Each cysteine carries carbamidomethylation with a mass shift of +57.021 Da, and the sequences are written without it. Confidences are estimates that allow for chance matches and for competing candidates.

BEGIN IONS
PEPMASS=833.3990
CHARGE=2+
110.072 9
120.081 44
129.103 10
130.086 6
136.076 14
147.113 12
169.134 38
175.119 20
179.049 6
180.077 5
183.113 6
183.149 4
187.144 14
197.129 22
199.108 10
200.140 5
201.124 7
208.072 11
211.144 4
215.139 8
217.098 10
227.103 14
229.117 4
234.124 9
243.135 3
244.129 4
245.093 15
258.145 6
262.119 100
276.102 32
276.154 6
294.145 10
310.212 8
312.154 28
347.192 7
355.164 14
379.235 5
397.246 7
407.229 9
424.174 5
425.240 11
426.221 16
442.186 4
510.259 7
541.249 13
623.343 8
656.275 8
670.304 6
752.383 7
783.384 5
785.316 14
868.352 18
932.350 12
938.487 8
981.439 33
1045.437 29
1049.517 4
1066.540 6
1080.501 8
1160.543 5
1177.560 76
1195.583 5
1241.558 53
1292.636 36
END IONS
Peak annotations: 175.119 is y1+ +R, 426.221 is y3+ +NH, 541.249 is y4+ +D, 656.275 is y5+ +D, 785.316 is y6+ +E, 932.350 is y7+ +M[+15.9949], 1045.437 is y8+ +L, 1241.558 is y10+ +PV, 312.154 is b3+ +[-17.0265]-QVT, 425.240 is b4+ +L, 868.352 is y7-CH4SO+, 981.439 is y8-CH4SO+, 1080.501 is y9-CH4SO+, 1177.560 is y10-CH4SO+, 294.145 is b3-H2O+, 407.229 is b4-H2O+, 183.113 is a2+, 397.246 is a4+, 310.212 is int(LPV), 110.072 is immonium H
Candidates:
* [-17.0265]-QVTLPVLM[+15.9949]EDDNHR, probability 0.99
Mods: cyclisation to pyroglutamate on the N-terminus and oxidation on M8 | Precursor mass error: +0.4 ppm | Intensity explained: 41% | Stretches of unproven order: Q1-T3, P5-V6, N12-H13

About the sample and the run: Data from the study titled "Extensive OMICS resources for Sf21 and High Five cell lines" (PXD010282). Species in the dataset: Spodoptera frugiperda and Trichoplusia ni. The enzyme used for digestion was trypsin. Fragment m/z values are singly charged equivalents where a charge could be assigned, and as recorded otherwise.